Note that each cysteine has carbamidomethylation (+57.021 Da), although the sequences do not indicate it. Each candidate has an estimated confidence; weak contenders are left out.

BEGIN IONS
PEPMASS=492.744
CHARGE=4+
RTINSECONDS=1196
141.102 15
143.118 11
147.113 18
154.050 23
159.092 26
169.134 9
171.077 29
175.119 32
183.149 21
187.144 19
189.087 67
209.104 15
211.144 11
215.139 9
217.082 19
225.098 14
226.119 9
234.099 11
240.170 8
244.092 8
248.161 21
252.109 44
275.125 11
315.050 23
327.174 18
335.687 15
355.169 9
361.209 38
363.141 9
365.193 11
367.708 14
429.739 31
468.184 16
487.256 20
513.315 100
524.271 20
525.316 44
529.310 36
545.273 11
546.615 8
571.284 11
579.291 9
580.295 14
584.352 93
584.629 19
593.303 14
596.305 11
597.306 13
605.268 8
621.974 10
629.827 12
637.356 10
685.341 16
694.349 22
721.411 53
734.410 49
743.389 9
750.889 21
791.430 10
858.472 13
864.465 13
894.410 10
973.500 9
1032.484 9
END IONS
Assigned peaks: 175.119 y1, 513.315 y4, 584.352 y5, 721.411 y6, 361.209 y6^2, 858.472 y7, 429.739 y7^2, 973.500 y8, 487.256 y8^2, 580.295 y9^2, 629.827 y10^2, 694.349 y11^2, 750.889 y12^2, 546.615 y13^3, 584.629 y15^3, 217.082 b2, 468.184 b5, 571.284 y9-18^2, 685.341 y11-18^2, 189.087 a2, 209.104 internal HA, 226.119 internal PQ, 244.092 internal EGG, 252.109 internal GGH, 275.125 internal HH, 365.193 internal GGHI, 159.092 imm. W
Candidates:
  SEGGHIEVWDHHAPQLR: moderate, 75%

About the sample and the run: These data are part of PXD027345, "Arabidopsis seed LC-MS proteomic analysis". The sample analysed here came from Arabidopsis thaliana. Conditions of this sample: strain: Columbia-0; material: germinating seeds; genotype: wild type; extract: total protein, chloroform/methanol precipitation, tryptic digest. Protease: trypsin. MS instrument: Q Exactive HF | fragmentation: HCD.